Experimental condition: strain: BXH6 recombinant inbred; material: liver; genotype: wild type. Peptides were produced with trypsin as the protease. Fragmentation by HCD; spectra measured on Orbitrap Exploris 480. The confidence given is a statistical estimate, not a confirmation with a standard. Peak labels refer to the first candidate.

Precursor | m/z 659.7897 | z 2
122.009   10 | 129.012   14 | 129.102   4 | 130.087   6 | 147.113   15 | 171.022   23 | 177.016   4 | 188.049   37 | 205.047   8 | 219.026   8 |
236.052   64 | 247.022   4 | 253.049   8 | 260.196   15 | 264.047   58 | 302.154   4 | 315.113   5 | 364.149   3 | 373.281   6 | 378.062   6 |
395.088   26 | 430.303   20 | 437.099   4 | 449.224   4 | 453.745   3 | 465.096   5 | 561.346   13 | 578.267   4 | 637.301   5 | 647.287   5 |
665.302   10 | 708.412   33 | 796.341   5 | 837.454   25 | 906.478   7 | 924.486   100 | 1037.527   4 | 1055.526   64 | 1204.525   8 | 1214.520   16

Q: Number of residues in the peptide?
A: 11 residues.

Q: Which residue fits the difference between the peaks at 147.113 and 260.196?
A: Difference 113.083, in line with leucine or isoleucine (L/I) (residue mass 113.084).

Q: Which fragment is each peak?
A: 147.113 = y1; 260.196 = y2; 373.281 = y3; 430.303 = y4; 561.346 = y5; 708.412 = y6; 837.454 = y7; 924.486 = y8; 1055.526 = y9; 1204.525 = y10; 264.047 = b2; 395.088 = b3; 129.102 = y1-H2O; 130.087 = y1-NH3; 906.478 = y8-H2O; 453.745 = y8-H2O^2; 247.022 = b2-NH3; 378.062 = b3-NH3; 465.096 = b4-NH3; 236.052 = a2; 302.154 = int(MGL); 364.149 = int(SEF); 449.224 = int(FMGL)

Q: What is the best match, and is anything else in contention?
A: NC(mmts)MSEFMGLIK, probability 0.99